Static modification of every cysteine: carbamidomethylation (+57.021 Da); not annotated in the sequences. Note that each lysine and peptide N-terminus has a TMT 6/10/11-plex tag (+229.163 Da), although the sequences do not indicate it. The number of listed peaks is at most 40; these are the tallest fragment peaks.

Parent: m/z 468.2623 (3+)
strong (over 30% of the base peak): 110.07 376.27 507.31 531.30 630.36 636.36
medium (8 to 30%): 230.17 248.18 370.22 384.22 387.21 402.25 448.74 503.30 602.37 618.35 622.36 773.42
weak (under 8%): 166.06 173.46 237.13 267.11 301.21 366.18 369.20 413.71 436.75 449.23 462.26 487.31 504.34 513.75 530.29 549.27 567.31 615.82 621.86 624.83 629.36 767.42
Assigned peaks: [(630.36, "b4"), (110.07, "imm. H"), (531.30, "b3"), (636.36, "y3"), (507.31, "y2"), (376.27, "y1"), (387.21, "y4^2"), (230.17, "tag ion"), (384.22, "b5^2"), (602.37, "a4"), (773.42, "y4"), (503.30, "a3"), (448.74, "b6^2"), (618.35, "y3-H2O"), (402.25, "b2"), (267.11, "int HE"), (301.21, "b1"), (462.26, "precursor-H2O^3"), (237.13, "int VH"), (767.42, "b5"), (366.18, "int EVH"), (436.75, "y5^2")]
ID: ATEVHEMK (high)
Molecular formula: C55[13C]8H105N13[15N]2O18S
Precursor error: -2.9 ppm
Matched intensity: 86%
Bond coverage: 7 of 7
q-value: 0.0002
Species: Chaetomium thermophilum
Observed mass: 1401.765 Da
Order taken from the database: none

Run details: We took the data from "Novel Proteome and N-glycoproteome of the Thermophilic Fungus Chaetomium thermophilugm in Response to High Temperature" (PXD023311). The sample analysed here came from Thermochaetoides thermophila. The proteins were cleaved with trypsin. The peptide ions were fragmented by HCD; the mass spectrometer was Q Exactive Plus.